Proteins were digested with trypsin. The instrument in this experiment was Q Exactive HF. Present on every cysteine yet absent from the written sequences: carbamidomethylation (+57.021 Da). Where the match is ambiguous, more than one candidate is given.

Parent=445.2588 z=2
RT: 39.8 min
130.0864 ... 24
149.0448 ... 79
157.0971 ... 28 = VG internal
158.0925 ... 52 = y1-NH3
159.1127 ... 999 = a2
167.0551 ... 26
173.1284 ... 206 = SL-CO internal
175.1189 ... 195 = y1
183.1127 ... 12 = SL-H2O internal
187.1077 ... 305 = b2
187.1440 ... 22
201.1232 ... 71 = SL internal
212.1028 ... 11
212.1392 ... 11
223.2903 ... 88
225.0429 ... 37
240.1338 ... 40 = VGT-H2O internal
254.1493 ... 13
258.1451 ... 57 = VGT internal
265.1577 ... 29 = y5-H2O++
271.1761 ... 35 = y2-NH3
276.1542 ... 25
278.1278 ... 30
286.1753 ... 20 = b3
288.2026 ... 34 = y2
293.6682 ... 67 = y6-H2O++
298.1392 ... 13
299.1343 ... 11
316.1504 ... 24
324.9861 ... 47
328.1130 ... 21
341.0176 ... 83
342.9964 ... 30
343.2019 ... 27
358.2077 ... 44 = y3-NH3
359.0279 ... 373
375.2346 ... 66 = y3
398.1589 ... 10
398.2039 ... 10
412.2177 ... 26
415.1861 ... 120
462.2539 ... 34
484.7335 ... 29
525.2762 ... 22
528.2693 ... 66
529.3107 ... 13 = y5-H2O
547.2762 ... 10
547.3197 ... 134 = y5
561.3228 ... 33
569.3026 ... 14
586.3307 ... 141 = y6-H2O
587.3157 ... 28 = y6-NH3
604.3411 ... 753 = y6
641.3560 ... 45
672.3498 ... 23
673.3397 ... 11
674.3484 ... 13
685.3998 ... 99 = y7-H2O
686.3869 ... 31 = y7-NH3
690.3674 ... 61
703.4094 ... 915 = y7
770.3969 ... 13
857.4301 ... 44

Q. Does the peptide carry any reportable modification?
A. No.

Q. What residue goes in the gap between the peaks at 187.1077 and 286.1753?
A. A gap of 99.0676 fits valine (V), residue mass 99.0684.

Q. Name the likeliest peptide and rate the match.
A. SVVGTASLR - secure, 99%

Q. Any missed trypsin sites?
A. Missed sites: 0.